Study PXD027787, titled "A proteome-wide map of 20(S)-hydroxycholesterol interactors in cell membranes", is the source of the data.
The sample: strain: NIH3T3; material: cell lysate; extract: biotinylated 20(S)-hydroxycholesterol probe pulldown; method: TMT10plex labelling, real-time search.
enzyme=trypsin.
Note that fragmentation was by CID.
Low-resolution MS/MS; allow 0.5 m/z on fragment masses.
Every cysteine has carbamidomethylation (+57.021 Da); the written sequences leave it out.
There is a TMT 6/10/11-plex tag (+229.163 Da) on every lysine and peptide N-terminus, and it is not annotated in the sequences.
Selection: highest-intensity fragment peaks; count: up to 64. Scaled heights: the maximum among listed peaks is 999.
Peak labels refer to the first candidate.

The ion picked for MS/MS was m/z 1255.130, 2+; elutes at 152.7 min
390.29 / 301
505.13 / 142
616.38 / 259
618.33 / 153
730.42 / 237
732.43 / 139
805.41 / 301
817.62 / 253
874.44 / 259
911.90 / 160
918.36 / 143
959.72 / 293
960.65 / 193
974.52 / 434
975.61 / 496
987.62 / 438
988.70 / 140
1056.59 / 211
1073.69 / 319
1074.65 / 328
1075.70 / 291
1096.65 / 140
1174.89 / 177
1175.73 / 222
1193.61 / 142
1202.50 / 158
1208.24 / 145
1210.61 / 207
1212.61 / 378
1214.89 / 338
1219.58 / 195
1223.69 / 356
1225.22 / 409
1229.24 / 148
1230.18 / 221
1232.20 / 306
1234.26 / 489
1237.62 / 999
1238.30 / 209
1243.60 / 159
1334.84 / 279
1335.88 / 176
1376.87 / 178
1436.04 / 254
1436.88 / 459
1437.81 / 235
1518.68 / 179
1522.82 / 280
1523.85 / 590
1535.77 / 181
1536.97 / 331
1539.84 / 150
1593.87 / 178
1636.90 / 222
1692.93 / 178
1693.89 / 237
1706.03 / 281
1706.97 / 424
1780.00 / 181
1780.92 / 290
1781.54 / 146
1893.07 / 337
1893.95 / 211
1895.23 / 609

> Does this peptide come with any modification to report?
No, nothing to report.

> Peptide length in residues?
22 amino acid residues.

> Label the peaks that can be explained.
y4 = 390.29 | y6 = 618.33 | y9 = 974.52 | y10 = 1073.69 | y12 = 1334.84 | y14 = 1522.82 | y16 = 1692.93 | y17 = 1780.00 | y18 = 1893.95 | b4 = 616.38 | b5 = 730.42 | b6 = 817.62 | b7 = 874.44 | b8 = 987.62 | b9 = 1074.65 | b10 = 1175.73 | b12 = 1436.88 | b13 = 1535.77 | b15 = 1706.03 | b9-H2O or y10-NH3 = 1056.59 | b8 13C = 988.70 | y12 13C = 1335.88 | b12 13C = 1437.81

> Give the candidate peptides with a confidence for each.
1) VASENSGLSTCTVGLWIDAGSR [high]